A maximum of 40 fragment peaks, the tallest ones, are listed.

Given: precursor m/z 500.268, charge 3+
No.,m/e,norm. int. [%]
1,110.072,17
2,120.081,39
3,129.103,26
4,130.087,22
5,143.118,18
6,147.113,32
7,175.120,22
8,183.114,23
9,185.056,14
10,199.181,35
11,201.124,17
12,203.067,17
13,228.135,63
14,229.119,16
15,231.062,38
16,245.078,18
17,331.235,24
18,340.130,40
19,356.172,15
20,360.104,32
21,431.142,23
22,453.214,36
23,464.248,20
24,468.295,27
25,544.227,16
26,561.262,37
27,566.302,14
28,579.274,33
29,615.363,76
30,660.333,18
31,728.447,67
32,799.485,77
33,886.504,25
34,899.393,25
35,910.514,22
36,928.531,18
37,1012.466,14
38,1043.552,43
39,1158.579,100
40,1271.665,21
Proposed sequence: GGLIN(deam)DEALFHALK 98%
Modified residues: deamidation on N5
Elemental formula: C68H107N17O21
Calculated monoisotopic mass: 1497.7827 Da
Matched intensity: 69%
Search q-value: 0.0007
Source protein: Hydroxyacid dehydrogenase (HWQ14_06310, A0A7H8UBS4)
Taxon: Enterobacter cloacae
Stretches of unproven order: G1-L3, A12-L13
Peak identities: {"immonium H": 110.072, "immonium F": 120.081, "y1-H2O": 129.103, "y1-NH3": 130.087, "y1": 147.113, "internal-IN(deam)-CO": 201.124, "internal-N(deam)D-CO": 203.067, "b3": 228.135, "internal-IN(deam)": 229.119, "internal-N(deam)D": 231.062, "internal-DE": 245.078, "y3": 331.235, "internal-FHA": 356.172, "internal-N(deam)DE": 360.104, "internal-N(deam)DEA": 431.142, "y4": 468.295, "y5": 615.363, "y6": 728.447, "y7": 799.485, "y8-H2O": 910.514, "y8": 928.531, "y9": 1043.552, "y10": 1158.579, "y11": 1271.665}

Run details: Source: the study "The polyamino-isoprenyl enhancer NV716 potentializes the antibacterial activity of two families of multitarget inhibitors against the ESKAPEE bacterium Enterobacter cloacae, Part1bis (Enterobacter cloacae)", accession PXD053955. Sampled organism(s): Enterobacter cloacae. Experimental condition: strain: ATCC 23355; material: cell lysate; extract: streptavidin enrichment of click-labelled proteins. The digestion used trypsin. Source instrument: Q Exactive Plus. Where isotope peaks gave a fragment's charge, it was converted to its singly charged m/z.